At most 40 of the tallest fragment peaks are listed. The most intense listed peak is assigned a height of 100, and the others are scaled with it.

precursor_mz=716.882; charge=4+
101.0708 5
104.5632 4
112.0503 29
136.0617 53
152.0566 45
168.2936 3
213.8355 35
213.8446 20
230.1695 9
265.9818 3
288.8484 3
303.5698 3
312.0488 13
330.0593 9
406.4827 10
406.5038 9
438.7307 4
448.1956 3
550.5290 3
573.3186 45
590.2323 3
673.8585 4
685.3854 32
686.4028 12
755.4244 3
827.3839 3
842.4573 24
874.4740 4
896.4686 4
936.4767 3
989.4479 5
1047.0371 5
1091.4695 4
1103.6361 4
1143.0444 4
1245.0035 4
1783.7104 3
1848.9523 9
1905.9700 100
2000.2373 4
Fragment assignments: tag ion 230.1695, b5+ 573.3186, y10++ 673.8585, b6+ 686.4028, b7-H2O+ 755.4244, b8-H2O+ 842.4573, y15++ 896.4686, y9+ 989.4479, y16+ 1848.9523, y17+ 1905.9700
Peptide: (+229.16)-ATGGGLSSVGGGSSTIK(+229.16)YTTTSSSSR [strong, 90%]
PTMs: a TMT 6/10/11-plex tag on the N-terminus and a TMT 6/10/11-plex tag on K17
Matched intensity: 40%
Cleavages seen: 7 of 25
Protein match: Keratin, type II cytoskeletal 6B (KRT6B, P04259)
Organism: Homo sapiens
Measured neutral mass: 2863.499 Da

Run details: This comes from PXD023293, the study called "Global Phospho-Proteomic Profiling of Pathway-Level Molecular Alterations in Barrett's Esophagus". Species of origin: Homo sapiens. Conditions of this sample: material: esophageal biopsy; multiplexed: Barrett's esophagus, paired adjacent normal and non-Barrett's control biopsies. The protease here was trypsin. The instrument in this experiment was Q Exactive HF-X. Fragment peaks have been charge-reduced to 1+ wherever their charge could be determined.